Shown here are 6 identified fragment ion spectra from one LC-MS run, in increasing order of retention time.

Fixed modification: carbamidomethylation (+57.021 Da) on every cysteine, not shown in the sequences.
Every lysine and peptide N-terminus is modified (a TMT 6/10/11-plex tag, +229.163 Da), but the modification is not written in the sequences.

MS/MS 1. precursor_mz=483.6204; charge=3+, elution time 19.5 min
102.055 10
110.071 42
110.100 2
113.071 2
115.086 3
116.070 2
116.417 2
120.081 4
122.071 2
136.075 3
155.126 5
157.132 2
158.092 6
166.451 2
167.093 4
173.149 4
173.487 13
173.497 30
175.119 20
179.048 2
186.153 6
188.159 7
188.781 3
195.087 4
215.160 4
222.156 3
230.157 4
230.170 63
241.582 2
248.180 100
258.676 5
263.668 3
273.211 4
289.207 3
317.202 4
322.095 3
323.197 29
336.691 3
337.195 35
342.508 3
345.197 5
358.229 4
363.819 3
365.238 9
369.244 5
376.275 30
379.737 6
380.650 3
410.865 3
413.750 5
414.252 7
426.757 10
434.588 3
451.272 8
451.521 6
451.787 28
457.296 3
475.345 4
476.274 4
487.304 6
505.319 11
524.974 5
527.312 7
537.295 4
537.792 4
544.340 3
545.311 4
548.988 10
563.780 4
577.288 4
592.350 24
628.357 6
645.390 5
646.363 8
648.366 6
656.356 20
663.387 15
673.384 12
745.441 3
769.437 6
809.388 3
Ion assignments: 102.055 [E immonium]; 230.170 [whole tag]; 263.668 [b3-H2O^2+]; 337.195 [b4^2+]; 376.275 [y1]; 379.737 [y5-H2O^2+]; 487.304 [y2-H2O]; 505.319 [y2]; 527.312 [b3-NH3]; 537.295 [b8^2+]; 537.792 [b8^2+ 13C]; 544.340 [b3]; 592.350 [y3]; 645.390 [a4]; 646.363 [y4-NH3]; 656.356 [b4-NH3]; 663.387 [y4]; 673.384 [b4]; 769.437 [b5-NH3]
What it could be:
  RASEIASEK (99%)

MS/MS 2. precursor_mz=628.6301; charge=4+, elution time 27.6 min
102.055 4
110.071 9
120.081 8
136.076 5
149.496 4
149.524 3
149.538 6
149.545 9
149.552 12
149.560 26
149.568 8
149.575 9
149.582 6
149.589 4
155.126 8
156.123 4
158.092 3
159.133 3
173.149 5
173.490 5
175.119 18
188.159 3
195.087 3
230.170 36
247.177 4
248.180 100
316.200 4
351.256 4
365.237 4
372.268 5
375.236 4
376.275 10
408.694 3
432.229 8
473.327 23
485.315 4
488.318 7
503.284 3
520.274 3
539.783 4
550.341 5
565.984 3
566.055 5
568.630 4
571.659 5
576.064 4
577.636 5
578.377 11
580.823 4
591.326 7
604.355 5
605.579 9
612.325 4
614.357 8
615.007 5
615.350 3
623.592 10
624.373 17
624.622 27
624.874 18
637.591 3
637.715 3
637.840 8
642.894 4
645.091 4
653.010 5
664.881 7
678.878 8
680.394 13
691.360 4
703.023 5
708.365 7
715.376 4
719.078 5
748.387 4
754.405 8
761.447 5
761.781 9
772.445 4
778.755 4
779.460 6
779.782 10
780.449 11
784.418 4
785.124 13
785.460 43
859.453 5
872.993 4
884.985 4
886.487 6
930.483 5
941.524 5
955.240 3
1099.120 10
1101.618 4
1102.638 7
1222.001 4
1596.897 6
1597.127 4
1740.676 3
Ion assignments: 102.055 [E immonium]; 230.170 [whole tag]; 372.268 [b2^2+]; 376.275 [y1]; 473.327 [y2]; 485.315 [b4^2+]; 578.377 [y6^2+]; 604.355 [b9^3+]; 614.357 [b6^2+]; 624.373 [precursor-NH3^4+]; 624.622 [precursor-NH3^4+ 13C]; 624.874 [precursor-NH3^4+ 13C2]; 642.894 [y7^2+]; 678.878 [b7^2+]; 680.394 [b11^3+]; 884.985 [y11^2+]
What it could be:
  KRPEEEEPKVEPK (90%)

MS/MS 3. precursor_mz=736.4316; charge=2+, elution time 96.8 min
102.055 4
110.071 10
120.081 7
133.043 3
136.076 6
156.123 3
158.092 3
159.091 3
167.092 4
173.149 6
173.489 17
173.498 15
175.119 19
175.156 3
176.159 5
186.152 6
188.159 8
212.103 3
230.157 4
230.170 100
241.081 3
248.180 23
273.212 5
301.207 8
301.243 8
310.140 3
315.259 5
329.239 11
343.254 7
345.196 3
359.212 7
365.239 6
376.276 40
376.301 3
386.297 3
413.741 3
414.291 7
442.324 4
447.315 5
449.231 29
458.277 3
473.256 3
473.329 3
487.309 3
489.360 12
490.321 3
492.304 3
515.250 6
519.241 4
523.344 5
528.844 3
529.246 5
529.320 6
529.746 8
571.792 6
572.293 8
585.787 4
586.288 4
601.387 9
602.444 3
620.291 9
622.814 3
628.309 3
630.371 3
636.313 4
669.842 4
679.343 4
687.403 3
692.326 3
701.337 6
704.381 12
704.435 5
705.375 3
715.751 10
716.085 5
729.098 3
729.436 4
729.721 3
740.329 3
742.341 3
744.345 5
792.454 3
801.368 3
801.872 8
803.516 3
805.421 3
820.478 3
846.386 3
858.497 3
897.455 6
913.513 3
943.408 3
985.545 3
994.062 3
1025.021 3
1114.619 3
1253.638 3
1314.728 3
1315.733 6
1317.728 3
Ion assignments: 102.055 [E immonium]; 120.081 [F immonium]; 136.076 [Y immonium]; 230.170 [whole tag]; 301.243 [a1]; 329.239 [b1]; 376.276 [y1]; 492.304 [b2]; 523.344 [y2]; 704.381 [b4-NH3]; 820.478 [b5]
What it could be:
  VYTQVEFK (90%)

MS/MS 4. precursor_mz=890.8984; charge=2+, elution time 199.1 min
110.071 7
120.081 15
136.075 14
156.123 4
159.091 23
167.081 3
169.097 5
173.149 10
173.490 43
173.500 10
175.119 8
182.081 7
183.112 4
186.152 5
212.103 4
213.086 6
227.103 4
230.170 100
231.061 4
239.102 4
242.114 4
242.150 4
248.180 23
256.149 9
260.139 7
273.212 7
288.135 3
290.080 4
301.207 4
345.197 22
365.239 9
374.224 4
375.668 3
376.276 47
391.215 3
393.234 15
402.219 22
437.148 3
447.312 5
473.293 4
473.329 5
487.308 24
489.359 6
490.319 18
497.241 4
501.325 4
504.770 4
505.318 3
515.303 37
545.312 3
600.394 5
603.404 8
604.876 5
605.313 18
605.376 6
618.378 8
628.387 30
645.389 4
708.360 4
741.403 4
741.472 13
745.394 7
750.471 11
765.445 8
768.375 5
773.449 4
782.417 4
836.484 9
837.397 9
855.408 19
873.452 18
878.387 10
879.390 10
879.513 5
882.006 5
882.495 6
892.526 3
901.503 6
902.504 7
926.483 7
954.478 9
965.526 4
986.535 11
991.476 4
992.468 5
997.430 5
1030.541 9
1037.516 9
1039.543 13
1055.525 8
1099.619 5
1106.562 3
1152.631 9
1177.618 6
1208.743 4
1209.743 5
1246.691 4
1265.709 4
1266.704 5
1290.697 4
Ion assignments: 136.075 [Y immonium]; 159.091 [W immonium]; 182.081 [y1]; 230.170 [whole tag]; 239.102 [y2]; 365.239 [a1]; 393.234 [b1]; 605.313 [b3]; 768.375 [b4]; 837.397 [b5-H2O]; 855.408 [b5]; 926.483 [a6]; 954.478 [b6]; 1037.516 [b7-H2O]; 1055.525 [b7]
What it could be:
  YPDYSVTWADDGY (99%)
Probably mixed in: DGIILCEFINK, charge 2, m/z 890.51; its peaks: 376.276 [y1]; 402.219 [b2]; 490.319 [y2]; 515.303 [b3]; 603.404 [y3]; 628.387 [b4]; 741.472 [b5]; 750.471 [y4]; 879.513 [y5]; 901.503 [b6]; 1030.541 [b7]; 1039.543 [y6]; 1152.631 [y7]; 1177.618 [b8]; 1265.709 [y8]; 1290.697 [b9]

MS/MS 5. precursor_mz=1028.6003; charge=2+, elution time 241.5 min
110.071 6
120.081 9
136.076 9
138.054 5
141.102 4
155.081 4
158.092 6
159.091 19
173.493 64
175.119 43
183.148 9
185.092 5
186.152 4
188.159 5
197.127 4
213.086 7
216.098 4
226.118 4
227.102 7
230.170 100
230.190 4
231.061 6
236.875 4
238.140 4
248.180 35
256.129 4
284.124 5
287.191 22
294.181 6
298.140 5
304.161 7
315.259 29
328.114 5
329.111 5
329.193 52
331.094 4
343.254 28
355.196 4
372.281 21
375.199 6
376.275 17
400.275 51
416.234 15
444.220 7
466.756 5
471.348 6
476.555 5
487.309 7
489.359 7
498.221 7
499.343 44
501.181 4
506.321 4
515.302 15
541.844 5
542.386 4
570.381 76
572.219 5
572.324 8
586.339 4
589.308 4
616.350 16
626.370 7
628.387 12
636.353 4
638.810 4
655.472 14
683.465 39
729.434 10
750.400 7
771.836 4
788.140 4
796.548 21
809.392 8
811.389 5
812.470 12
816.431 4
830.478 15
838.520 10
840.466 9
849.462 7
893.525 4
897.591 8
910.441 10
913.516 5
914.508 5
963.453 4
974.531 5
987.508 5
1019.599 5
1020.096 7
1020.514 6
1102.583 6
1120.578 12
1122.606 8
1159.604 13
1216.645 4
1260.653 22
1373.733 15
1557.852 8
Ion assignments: 158.092 [y1-NH3]; 175.119 [y1]; 216.098 [int TGG]; 230.170 [whole tag]; 287.191 [b1]; 304.161 [y2]; 372.281 [a2]; 375.199 [y3]; 400.275 [b2]; 471.348 [a3]; 499.343 [b3]; 542.386 [a4]; 570.381 [b4]; 655.472 [a5]; 683.465 [b5]; 796.548 [b6]; 830.478 [y8]; 897.591 [b7]; 974.531 [y10]; 1019.599 [precursor-H2O^2+]; 1020.096 [precursor-NH3^2+]; 1102.583 [y12]; 1159.604 [y13]; 1260.653 [y14]; 1373.733 [y15]; 1557.852 [y17]
What it could be:
  GLVAIITGGASGLGLATAER (99%)

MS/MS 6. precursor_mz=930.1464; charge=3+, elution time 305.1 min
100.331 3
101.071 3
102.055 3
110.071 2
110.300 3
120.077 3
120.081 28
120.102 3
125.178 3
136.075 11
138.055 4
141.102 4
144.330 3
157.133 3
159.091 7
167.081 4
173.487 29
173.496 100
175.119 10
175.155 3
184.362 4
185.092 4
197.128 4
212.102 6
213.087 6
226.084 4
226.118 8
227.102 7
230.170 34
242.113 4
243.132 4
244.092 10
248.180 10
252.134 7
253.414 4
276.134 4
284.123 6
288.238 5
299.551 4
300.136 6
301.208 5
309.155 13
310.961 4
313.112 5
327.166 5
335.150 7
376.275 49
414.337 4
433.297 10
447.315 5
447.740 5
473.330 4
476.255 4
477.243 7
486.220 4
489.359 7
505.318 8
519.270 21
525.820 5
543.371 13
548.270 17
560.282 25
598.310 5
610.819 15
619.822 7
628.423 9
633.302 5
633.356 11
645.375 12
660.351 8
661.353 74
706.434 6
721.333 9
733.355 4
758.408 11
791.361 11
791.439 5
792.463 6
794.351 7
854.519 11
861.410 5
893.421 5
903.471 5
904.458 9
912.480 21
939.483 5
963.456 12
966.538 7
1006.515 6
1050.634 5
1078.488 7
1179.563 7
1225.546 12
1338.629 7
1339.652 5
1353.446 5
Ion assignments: 101.071 [Q immonium]; 102.055 [E immonium]; 120.081 [F immonium]; 175.119 [y1]; 230.170 [whole tag]; 252.134 [int PPG]; 301.208 [b1]; 309.155 [int PQT-H2O]; 327.166 [int PQT]; 335.150 [y2]; 477.243 [int PPGPQ]; 519.270 [y4]; 548.270 [b3]; 633.356 [a4]; 661.353 [b4]; 721.333 [y6]; 758.408 [b5]; 912.480 [b7]; 963.456 [y8]; 1078.488 [y9]; 1225.546 [y10]; 1338.629 [y11]
What it could be:
  ACSLPPGPQTVLLFDELSDALCR (99%)

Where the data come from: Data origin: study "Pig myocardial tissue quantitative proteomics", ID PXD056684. The sample under study is from Sus scrofa domesticus. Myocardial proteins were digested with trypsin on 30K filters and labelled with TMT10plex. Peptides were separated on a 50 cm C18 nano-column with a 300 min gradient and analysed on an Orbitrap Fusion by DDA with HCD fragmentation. Sample details: strain: Large White; material: myocardial tissue. Digestion: trypsin. The instrument was Orbitrap Fusion, and the fragmentation method was HCD.